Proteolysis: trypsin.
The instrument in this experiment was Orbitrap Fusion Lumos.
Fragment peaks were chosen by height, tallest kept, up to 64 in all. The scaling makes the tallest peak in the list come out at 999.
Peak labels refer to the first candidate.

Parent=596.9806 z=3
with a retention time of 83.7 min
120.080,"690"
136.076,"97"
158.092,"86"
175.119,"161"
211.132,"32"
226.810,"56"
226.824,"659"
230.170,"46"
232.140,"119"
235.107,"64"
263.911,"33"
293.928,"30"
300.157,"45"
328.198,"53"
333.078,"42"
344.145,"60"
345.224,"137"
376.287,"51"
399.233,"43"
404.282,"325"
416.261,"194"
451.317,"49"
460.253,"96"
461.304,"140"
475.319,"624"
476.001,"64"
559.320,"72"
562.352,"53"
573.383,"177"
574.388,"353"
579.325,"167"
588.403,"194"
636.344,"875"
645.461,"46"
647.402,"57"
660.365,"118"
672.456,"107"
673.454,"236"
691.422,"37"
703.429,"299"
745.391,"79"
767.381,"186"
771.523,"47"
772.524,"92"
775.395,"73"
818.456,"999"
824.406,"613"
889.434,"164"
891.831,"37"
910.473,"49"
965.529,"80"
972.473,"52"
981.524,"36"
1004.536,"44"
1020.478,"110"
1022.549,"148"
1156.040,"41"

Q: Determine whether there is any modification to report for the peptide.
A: Yes, it is modified: a TMTpro tag on the N-terminus.

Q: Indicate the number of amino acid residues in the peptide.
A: 14 residues in total.

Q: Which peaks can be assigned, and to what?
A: 175.119 y(1)+ +R, 345.224 y(3)+ +GL, 416.261 y(4)+ +A, 579.325 y(5)+ +Y, 636.344 y(6)+ +G, 767.381 y(7)+ +M, 824.406 y(8)+ +G, 404.282 b(1)+ +[+304.2071]-V, 475.319 b(2)+ +A, 588.403 b(3)+ +L, 703.429 b(4)+ +D, 818.456 b(5)+ +D, 965.529 b(6)+ +F, 1022.549 b(7)+ +G, 158.092 y(1)-NH3+, 328.198 y(3)-NH3+, 399.233 y(4)-NH3+, 1004.536 b(7)-H2O+, 376.287 a(1)+, 235.107 internal-YA, 300.157 internal-ALD, 344.145 internal-LDD, 120.080 F immonium, 136.076 Y immonium

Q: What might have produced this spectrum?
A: [+304.2071]-VALDDFGMGYAGLR
Posterior probability: 99%

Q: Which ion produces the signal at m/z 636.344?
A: m/z 636.344 is assigned as y(6)+, that is, the last 6 residues (GYAGLR), charge 1+.

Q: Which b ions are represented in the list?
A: b1, b2, b3, b4, b5, b6 and b7.

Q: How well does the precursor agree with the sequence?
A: Calculation gives m/z 596.9806, hence an error of -0.1 ppm.

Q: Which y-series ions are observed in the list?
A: y1, y3, y4, y5, y6, y7 and y8.